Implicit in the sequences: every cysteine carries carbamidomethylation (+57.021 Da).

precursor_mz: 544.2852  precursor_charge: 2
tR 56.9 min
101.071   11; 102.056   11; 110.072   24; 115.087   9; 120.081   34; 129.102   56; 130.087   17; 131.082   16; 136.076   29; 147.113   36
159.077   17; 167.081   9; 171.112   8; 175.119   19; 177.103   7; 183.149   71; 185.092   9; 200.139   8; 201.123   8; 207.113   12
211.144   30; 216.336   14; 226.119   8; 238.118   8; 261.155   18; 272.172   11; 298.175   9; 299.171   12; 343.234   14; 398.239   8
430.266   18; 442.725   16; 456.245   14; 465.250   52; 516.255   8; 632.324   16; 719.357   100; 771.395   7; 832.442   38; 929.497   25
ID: ASPLSSDSPVK (99%)
Explained intensity: 67% | Backbone bonds with an ion: 7 of 10 | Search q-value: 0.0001 | Residues the ladder does not order: A1-S2, S6-D7, P9-V10
Identified fragments: [(147.113, "y(1)"), (343.234, "y(3)"), (430.266, "y(4)"), (632.324, "y(6)"), (719.357, "y(7)"), (832.442, "y(8)"), (929.497, "y(9)"), (465.250, "y(9) 2+"), (159.077, "b(2)"), (456.245, "b(5)"), (129.102, "y(1)-H2O"), (130.087, "y(1)-NH3"), (238.118, "b(3)-H2O"), (131.082, "a(2)"), (167.081, "int. SP-H2O"), (183.149, "int. PL-CO"), (185.092, "int. SP"), (201.123, "int. LS"), (211.144, "int. PL"), (298.175, "int. SPL")]

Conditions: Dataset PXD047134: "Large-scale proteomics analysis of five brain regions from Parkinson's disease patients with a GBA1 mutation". Biological source: Homo sapiens. Conditions of this sample: material: brain tissue; clinical group: idiopathic Parkinson's disease. The proteins underwent trypsin digestion. Measured on Q Exactive HF (HCD).